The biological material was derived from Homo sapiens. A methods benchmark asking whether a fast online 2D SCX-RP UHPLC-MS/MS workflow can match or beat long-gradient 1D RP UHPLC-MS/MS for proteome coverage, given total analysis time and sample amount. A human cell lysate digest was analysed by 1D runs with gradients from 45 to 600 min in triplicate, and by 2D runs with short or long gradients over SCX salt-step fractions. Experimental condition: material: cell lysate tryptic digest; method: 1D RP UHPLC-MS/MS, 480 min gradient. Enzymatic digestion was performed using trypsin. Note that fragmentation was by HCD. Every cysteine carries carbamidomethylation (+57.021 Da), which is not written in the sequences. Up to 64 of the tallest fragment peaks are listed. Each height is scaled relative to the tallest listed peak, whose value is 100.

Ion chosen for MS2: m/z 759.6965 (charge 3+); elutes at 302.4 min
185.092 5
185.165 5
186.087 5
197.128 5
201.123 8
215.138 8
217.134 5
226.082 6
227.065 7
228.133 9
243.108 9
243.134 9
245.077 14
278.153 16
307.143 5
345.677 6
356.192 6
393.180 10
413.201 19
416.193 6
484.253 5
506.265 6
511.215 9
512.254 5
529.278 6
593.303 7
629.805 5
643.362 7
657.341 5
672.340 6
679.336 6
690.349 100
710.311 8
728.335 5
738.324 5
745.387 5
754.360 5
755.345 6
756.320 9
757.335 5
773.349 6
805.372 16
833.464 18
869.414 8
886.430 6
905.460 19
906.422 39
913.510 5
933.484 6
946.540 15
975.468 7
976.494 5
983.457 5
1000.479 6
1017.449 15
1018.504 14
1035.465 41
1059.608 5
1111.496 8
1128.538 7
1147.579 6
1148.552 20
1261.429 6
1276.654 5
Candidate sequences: {"EDLNGPFLNQLETDPSLDMK isolated at M+1": "likely", "EDLNGPFLN[Deamidated]QLETDPSLDMK": "unlikely", "EDLNGPFLNQ[Deamidated]LETDPSLDMK": "unlikely"}
Source protein: Serine/arginine repetitive matrix protein 2 (SRRM2, Q9UQ35) | Residues: 1353-1372 | Organism: Homo sapiens | Measured neutral mass: 2276.068 Da (M+1 peak)
Peaks accounted for for the first candidate:
690.349 → y(6)+
1035.465 → y(9)+
906.422 → y(8)+
1148.552 → y(10)+
413.201 → DPSL internal
278.153 → y(2)+
805.372 → y(7)+
1017.449 → y(9)-H2O+
245.077 → b(2)+
393.180 → y(3)+
243.108 → NQ internal
228.133 → LN internal
243.134 → LE internal
511.215 → b(5)-H2O+
756.320 → b(7)-NH3+
869.414 → b(8)-NH3+
1111.496 → b(10)-NH3+
215.138 → LE-CO internal
201.123 → SL internal
593.303 → y(5)+
1128.538 → b(10)+
227.065 → b(2)-H2O+
356.192 → LNQ internal
416.193 → NGPF internal
773.349 → b(7)+
1000.479 → b(9)+
755.345 → b(7)-H2O+
345.677 → y(6)++
506.265 → y(4)+
672.340 → y(6)-H2O+
886.430 → b(8)+
185.092 → PS internal
983.457 → b(9)-NH3+
629.805 → y(11)-H2O++